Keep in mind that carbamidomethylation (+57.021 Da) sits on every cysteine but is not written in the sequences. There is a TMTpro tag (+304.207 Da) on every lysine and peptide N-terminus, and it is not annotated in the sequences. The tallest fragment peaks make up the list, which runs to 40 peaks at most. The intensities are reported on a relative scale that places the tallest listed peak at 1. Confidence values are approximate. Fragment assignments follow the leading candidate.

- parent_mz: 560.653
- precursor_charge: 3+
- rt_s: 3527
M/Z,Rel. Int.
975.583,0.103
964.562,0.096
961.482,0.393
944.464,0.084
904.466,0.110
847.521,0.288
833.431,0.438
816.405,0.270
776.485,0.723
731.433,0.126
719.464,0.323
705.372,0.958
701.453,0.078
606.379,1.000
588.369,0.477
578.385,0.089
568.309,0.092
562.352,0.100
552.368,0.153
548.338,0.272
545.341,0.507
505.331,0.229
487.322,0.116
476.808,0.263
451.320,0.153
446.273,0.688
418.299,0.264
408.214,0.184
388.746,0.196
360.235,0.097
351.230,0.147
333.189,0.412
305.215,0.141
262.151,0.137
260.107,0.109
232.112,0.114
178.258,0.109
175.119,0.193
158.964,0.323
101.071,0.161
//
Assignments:
606.379	b_3
705.372	y_6
776.485	b_5
446.273	y_4
545.341	y_5
588.369	b_3-18
833.431	y_7
333.189	y_3
961.482	y_9
719.464	b_4
847.521	b_6
816.405	y_7-17
418.299	b_1
505.331	b_2
175.119	y_1
408.214	y_7-18(2+)
101.071	immonium Q
305.215	intact tag
262.151	y_2
487.322	b_2-18
232.112	int CV-28
904.466	y_8
260.107	int CV
975.583	b_7
578.385	a_3
944.464	y_9-17
701.453	b_4-18
Candidate sequences: {"LSTLGAQCVIASR": 0.99}
Elemental formula: C65[13C]7H127N19[15N]2O22S | Calculated mass: 1678.9361 Da | Explained intensity: 80% | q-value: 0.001 | Protein's organism: Mus musculus | Specificity: one end was not made by the enzyme | Residues the ladder does not order: none

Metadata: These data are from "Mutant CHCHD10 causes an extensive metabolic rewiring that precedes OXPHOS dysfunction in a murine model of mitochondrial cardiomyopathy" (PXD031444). Sampled organism(s): Mus musculus. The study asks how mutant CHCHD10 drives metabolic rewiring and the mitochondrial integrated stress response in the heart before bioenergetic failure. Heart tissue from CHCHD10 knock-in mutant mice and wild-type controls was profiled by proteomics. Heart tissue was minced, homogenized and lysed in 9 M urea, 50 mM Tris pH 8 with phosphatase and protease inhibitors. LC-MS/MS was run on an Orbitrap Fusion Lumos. Experimental condition: material: heart. Proteolysis: trypsin. MS instrument: Orbitrap Fusion Lumos | fragmentation: HCD.